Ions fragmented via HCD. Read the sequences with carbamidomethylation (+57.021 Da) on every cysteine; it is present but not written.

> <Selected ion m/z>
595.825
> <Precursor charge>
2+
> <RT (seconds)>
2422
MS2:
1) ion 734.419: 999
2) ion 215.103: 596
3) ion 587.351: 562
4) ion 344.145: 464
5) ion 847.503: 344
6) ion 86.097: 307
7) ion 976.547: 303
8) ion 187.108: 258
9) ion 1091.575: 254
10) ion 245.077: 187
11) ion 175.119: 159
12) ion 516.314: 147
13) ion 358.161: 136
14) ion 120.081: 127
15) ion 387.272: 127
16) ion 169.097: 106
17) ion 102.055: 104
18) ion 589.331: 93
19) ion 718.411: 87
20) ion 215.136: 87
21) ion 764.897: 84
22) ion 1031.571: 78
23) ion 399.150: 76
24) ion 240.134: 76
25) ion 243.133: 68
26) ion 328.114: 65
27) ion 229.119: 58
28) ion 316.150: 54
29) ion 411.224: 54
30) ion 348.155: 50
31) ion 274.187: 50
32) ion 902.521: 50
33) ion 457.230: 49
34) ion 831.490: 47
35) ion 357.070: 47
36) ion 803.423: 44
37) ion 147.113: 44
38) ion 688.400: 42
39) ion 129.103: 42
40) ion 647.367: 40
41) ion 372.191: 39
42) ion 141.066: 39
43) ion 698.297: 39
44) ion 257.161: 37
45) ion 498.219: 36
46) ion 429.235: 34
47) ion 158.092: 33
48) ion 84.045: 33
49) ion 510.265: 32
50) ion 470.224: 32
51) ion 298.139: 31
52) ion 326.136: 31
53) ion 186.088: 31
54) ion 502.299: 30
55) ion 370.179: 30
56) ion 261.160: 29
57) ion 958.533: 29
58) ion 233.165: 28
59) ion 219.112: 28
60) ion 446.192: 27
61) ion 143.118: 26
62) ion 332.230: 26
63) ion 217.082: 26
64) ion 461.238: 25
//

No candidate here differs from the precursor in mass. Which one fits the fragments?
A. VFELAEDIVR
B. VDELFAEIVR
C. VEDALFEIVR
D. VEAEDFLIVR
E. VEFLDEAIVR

B
In terms of matched b and y ions, the counts are 5 for A, 12 for B, 8 for C, 5 for D and 6 for E.

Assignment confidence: 0.99
Labelled peaks: 84.045 immonium E-H2O, 86.097 immonium L/I, 102.055 immonium E, 120.081 immonium F, 158.092 y(1)-NH3, 175.119 y(1), 187.108 a(2), 215.103 b(2), 217.082 int(DE-CO), 219.112 int(FA), 233.165 int(LF-CO), 243.133 int(EL), 245.077 int(DE), 257.161 y(2)-NH3, 261.160 int(LF), 274.187 y(2), 316.150 a(3), 326.136 b(3)-H2O, 344.145 b(3), 348.155 int(FAE), 358.161 int(DEL), 387.272 y(3), 429.235 a(4), 457.230 b(4), 461.238 int(ELFA), 516.314 y(4), 587.351 y(5), 734.419 y(6), 847.503 y(7), 958.533 y(8)-H2O, 976.547 y(8), 1091.575 y(9)